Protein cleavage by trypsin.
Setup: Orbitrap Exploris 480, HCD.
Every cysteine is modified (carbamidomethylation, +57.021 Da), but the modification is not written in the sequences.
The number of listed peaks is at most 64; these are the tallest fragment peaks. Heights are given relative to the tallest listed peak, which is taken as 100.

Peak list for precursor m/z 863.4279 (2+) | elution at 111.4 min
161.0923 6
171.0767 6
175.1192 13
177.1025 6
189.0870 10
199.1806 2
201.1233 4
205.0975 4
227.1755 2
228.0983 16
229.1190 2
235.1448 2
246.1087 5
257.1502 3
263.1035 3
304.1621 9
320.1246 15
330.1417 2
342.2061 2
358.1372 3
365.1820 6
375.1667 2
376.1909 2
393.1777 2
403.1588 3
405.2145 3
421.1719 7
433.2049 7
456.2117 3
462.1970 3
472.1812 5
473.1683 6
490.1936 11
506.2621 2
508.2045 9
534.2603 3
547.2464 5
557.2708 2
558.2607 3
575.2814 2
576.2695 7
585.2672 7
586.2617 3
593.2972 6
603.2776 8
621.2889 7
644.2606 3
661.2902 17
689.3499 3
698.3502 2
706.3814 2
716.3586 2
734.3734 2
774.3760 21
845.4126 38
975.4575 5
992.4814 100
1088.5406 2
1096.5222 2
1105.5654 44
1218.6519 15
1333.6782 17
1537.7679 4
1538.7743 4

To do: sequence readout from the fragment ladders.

With m/z 863.4279 and charge 2+, the precursor has a neutral mass of 1724.841 Da.

Reading from the C-terminal end, the y series starts at water plus a proton (19.018):
y1 175.1192: +156.1014 = R
y2 304.1621: +129.0429 = E
y3 433.2049: +129.0428 = E
y4 547.2464: +114.0415 = N
y5 661.2902: +114.0438 = N
y6 774.3760: +113.0858 = L/I
y7 845.4126: +71.0366 = A
y8 992.4814: +147.0688 = F
y9 1105.5654: +113.0840 = L/I
y10 1218.6519: +113.0865 = L/I
y11 1333.6782: +115.0263 = D
y13 1537.7679: +204.0897 = a gap consistent with F + G
Remainder from the last y ion to MH+: 188.08 = a gap consistent with G + M, or S + T

The b ions, taken from the N-terminus, build up from a proton (1.007):
b2 189.0870: +188.0797 = a gap consistent with G + M, or S + T
b3 246.1087: +57.0217 = G
b4 393.1777: +147.0690 = F
b5 508.2045: +115.0268 = D
b6 621.2889: +113.0844 = L/I
b7 734.3734: +113.0845 = L/I

These steps get as far as <gap 188.0797>GFDLLFALNNEER, leaving the gaps open. Any L could be I.

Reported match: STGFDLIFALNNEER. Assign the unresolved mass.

ST accounts for the 188.0797 gap (calc. 188.080).
Whole peptide: calculated 1724.837 Da, measured 1724.841.

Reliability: 0.99
Assigned peaks:
175.1192  y1
304.1621  y2
433.2049  y3
547.2464  y4
661.2902  y5
774.3760  y6
845.4126  y7
992.4814  y8
1105.5654  y9
1218.6519  y10
1333.6782  y11
1537.7679  y13
189.0870  b2
246.1087  b3
393.1777  b4
508.2045  b5
621.2889  b6
734.3734  b7
644.2606  y5-NH3
975.4575  y8-NH3
1088.5406  y9-NH3
171.0767  b2-H2O
228.0983  b3-H2O
375.1667  b4-H2O
490.1936  b5-H2O
603.2776  b6-H2O
716.3586  b7-H2O
161.0923  a2
365.1820  a4
593.2972  a6
706.3814  a7
177.1025  GF-CO internal
199.1806  LI-CO internal
201.1233  DL-CO internal
205.0975  GF internal
227.1755  LI internal
229.1190  DL internal
263.1035  FD internal
320.1246  GFD internal
358.1372  NNE internal
421.1719  TGFD internal
1538.7743  y13 isotope